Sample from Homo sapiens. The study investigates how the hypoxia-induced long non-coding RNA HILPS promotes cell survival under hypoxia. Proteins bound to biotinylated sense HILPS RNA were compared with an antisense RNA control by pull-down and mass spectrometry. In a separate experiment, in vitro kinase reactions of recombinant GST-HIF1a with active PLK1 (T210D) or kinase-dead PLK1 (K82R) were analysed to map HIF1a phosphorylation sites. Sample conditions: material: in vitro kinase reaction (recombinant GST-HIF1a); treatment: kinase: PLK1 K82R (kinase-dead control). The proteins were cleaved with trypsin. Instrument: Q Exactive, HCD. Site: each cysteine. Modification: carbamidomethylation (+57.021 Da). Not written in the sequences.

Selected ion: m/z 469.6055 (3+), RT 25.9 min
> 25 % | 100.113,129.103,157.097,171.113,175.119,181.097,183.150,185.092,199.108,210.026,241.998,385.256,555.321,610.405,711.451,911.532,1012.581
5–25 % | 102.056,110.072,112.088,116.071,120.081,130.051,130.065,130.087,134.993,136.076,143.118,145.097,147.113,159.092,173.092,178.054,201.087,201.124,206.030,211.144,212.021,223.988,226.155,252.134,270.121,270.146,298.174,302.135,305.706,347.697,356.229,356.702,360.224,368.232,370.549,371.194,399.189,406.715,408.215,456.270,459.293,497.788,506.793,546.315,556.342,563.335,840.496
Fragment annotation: 175.119 (y1 +R); 385.256 (y3 +PL); 610.405 (y5 +PK); 305.706 (y5²⁺); 711.451 (y6 +T); 356.229 (y6²⁺); 840.496 (y7 +E); 911.532 (y8 +A); 456.270 (y8²⁺); 1012.581 (y9 +T); 506.793 (y9²⁺); 555.321 (y10²⁺ +P); 370.549 (y10³⁺); 185.092 (b2 +SP); 298.174 (b3 +L); 368.232 (y3-NH3); 497.788 (y9-H2O²⁺); 546.315 (y10-H2O²⁺); 157.097 (a2); 145.097 (int TA-CO); 171.113 (int PT-CO); 173.092 (int TA); 181.097 (int PT-H2O); 183.150 (int PL-CO); 199.108 (int PT); 201.087 (int AE); 211.144 (int PL); 226.155 (int PK); 252.134 (int PTA-H2O); 270.146 (int PTA); 302.135 (int TAE); 399.189 (int PTAE); 102.056 (imm E); 112.088 (imm R-NH3)
Match: SPLPTAETPKPLR
Est. probability: 0.99
Other candidates: none in contention
Modifications: none | Molecular formula: C63H107N17O19 | Mass error: +1.2 ppm | Explained intensity: 64% | Source protein: Hypoxia-inducible factor 1-alpha (HIF1A, Q16665) | Position in protein: 451-463 | Species: Homo sapiens | Neutral mass: 1405.795 Da | Termini: one end was not made by the enzyme | Residues the ladder does not order: S1-P2, P9-K10, P11-L12